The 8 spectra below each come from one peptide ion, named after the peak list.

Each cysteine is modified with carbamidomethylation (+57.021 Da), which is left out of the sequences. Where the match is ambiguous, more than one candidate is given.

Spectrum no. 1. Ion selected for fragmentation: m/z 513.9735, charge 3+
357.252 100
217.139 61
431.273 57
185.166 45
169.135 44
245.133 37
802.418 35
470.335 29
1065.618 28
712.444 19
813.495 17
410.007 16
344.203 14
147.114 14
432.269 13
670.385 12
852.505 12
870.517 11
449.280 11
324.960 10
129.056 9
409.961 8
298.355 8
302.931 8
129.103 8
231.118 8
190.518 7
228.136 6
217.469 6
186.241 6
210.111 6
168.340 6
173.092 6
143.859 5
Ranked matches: {"IMVIGGVGTNQLPLK": 0.99}
Chemical formula: C69H122N18O19S
Measured neutral mass: 1538.899 Da
Residues the ladder does not order: I1-M2, I4-V7, N10-Q11, P13-L14
What each peak is: y1 (147.114), y3 (357.252), y4 (470.335), y6 (712.444), y7 (813.495), y8 (870.517), b2 (245.133), b3 (344.203), b7 (670.385), y1-18 (129.103), y8-18 (852.505), y11-18 (1065.618), a2 (217.139), int IGG (228.136), int MV (231.118)

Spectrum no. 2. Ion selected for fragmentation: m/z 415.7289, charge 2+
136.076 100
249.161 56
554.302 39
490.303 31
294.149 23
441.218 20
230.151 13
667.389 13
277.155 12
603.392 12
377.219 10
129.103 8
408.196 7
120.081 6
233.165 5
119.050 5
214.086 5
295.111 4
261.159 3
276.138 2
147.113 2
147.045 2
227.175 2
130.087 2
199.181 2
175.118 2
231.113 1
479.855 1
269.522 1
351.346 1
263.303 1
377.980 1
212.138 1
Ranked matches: {"YLLFM(+15.99)K": 0.99}
Chemical formula: C41H63N7O9S
Measured neutral mass: 829.443 Da
Residues the ladder does not order: none
What each peak is: y1 (147.113), y2 (294.149), y3 (441.218), y4 (554.302), y5 (667.389), b2 (277.155), y1-18 (129.103), y1-17 (130.087), y2-64 (230.151), y2-18 (276.138), y3-64 (377.219), y4-64 (490.303), y5-64 (603.392), a2 (249.161), int LL-28 (199.181), int LL (227.175), int LF-28 (233.165), int LF (261.159), int FM(+15.99) (295.111), int LFM(+15.99) (408.196), imm. F (120.081), imm. Y (136.076)

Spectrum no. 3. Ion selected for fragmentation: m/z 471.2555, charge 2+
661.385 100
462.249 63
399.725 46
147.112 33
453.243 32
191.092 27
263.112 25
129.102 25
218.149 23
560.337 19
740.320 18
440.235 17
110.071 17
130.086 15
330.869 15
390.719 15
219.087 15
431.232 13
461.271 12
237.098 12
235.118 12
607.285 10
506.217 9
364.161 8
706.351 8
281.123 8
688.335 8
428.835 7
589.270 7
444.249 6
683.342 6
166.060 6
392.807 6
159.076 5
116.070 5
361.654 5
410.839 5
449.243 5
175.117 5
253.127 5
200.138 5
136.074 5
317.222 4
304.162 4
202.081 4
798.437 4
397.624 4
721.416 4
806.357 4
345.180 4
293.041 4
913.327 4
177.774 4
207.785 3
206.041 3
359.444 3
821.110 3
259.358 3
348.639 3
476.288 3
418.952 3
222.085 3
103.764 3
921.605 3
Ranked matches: {"(+42.01)-THTVGSVAK": 0.99}
Chemical formula: C40H68N12O14
Measured neutral mass: 940.496 Da
Residues the ladder does not order: G5-V7
What each peak is: y1 (147.112), y2 (218.149), y5 (461.271), y6 (560.337), y7 (661.385), y8 (798.437), y8^2+ (399.725), b2 (281.123), y1-18 (129.102), y1-17 (130.086), y2-18 (200.138), y8-18^2+ (390.719), b2-18 (263.112), b3-18 (364.161), b6-18 (607.285), b7-18 (706.351), a1 (116.070), a2 (253.127), precursor-18^2+ (462.249), imm. H (110.071)

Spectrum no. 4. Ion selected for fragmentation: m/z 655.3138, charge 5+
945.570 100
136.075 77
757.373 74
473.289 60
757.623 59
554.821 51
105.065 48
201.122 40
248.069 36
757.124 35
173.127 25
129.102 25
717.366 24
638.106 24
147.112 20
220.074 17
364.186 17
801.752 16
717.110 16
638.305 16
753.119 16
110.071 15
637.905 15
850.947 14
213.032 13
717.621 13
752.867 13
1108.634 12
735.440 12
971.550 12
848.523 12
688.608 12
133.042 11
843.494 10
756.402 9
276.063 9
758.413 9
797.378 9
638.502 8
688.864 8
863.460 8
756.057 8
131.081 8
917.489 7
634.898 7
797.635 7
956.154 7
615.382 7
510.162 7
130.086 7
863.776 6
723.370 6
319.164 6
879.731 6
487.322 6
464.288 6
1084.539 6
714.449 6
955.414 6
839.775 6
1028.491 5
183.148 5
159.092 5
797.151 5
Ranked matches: {"SCCDYALHVDITHWNDSVKQEVQNLIK": 0.90}
Chemical formula: C141H218N40O46S2
Measured neutral mass: 3271.533 Da
Residues the ladder does not order: C3-D4, Y5-L7, V9-H13, W14-K19, N24-I26
What each peak is: y1 (147.112), y4 (487.322), y5 (615.382), y6 (714.449), y7 (843.494), y8 (971.550), y14^2+ (850.947), y19^3+ (756.057), y20^3+ (801.752), y23^3+ (917.489), y26^5+ (637.905), b2 (248.069), y1-18 (129.102), y1-17 (130.086), a2 (220.074), int CDYA (510.162), imm. H (110.071), imm. C(cam) (133.042), imm. Y (136.075), imm. W (159.092), y26^5+ isotope (638.106), y26^5+ 2nd isotope (638.305), y26^5+ 3rd isotope (638.502)

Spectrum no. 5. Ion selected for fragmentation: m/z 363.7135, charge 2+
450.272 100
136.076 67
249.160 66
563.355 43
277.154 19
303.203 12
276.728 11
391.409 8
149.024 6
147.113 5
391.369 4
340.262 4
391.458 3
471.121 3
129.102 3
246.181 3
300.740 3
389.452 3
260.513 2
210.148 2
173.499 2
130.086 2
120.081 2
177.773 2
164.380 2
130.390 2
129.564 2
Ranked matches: {"YLFGVK": 0.99}
Chemical formula: C37H55N7O8
Measured neutral mass: 725.412 Da
Residues the ladder does not order: none
What each peak is: y1 (147.113), y2 (246.181), y3 (303.203), y4 (450.272), y5 (563.355), b2 (277.154), y1-18 (129.102), y1-17 (130.086), a2 (249.160), imm. F (120.081), imm. Y (136.076)

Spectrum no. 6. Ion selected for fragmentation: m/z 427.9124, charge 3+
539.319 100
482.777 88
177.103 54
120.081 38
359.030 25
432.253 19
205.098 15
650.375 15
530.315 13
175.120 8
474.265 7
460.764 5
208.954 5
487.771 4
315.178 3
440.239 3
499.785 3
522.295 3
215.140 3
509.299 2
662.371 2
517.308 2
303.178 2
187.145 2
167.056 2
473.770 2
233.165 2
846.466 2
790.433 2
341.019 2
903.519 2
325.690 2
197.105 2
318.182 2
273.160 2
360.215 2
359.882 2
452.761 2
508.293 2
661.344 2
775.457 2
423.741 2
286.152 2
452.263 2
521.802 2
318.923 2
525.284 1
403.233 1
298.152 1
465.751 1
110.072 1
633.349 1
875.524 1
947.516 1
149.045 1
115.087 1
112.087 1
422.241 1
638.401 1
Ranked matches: {"GFLTGRPLHQR": 0.99}
Chemical formula: C57H92N20O14
Measured neutral mass: 1280.715 Da
Residues the ladder does not order: G1-F2, G5-R6, P7-L8
What each peak is: y1 (175.120), y2 (303.178), y3 (440.239), y5 (650.375), y5^2+ (325.690), y7^2+ (432.253), y8^2+ (482.777), y9^2+ (539.319), y9^3+ (359.882), b2 (205.098), b3 (318.182), y2-17 (286.152), y5-17 (633.349), y7-17 (846.466), y7-17^2+ (423.741), y8-17 (947.516), y8-18^2+ (473.770), y8-17^2+ (474.265), y9-18^2+ (530.315), a2 (177.103), precursor-17^3+ (422.241), int LT-28 (187.145), int LT (215.140), int TGR (315.178), imm. H (110.072), imm. R-17 (112.087), imm. F (120.081), y9^3+ isotope (360.215)

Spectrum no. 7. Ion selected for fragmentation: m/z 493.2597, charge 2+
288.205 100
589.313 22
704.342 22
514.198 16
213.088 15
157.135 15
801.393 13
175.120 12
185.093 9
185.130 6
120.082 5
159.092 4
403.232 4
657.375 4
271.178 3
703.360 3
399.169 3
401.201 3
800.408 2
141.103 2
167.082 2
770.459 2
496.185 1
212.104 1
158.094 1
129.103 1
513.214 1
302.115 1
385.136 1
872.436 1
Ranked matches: {"IAPN(+0.98)WDIR": 0.99}
Chemical formula: C45H68N12O13
Measured neutral mass: 984.505 Da
Residues the ladder does not order: none
What each peak is: y1 (175.120), y2 (288.205), y3 (403.232), y4 (589.313), y5 (704.342), y6 (801.393), y6^2+ (401.201), y7 (872.436), b2 (185.130), y1-17 (158.094), y2-17 (271.178), a2 (157.135), int PN(+0.98)-28 (185.093), int PN(+0.98) (213.088), int N(+0.98)W (302.115), int PN(+0.98)W (399.169), int PN(+0.98)WD (514.198), imm. W (159.092)

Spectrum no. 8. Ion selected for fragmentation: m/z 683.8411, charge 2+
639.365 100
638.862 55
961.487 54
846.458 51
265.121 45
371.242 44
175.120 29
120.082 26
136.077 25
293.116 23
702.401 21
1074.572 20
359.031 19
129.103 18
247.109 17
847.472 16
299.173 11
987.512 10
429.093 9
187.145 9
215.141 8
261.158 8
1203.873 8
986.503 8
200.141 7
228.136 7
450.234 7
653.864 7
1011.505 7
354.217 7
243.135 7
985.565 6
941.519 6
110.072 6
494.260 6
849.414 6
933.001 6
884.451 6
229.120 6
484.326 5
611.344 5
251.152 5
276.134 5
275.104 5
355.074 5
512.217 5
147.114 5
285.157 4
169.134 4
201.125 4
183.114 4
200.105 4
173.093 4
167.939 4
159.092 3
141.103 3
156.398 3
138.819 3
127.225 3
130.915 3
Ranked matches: {"EYLDGSSMIPVR": 0.99}
Chemical formula: C59H95N15O20S
Measured neutral mass: 1365.668 Da
Residues the ladder does not order: E1-Y2, G5-S6, S7-M8, P10-V11
What each peak is: y1 (175.120), y3 (371.242), y4 (484.326), y6 (702.401), y8 (846.458), y9 (961.487), y10 (1074.572), b2 (293.116), y3-17 (354.217), b2-18 (275.104), a2 (265.121), int LD-28 (201.125), int LD (229.120), imm. Y (136.077)

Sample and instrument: Sample from Homo sapiens. The protease used was trypsin. Precursor fragmentation: HCD.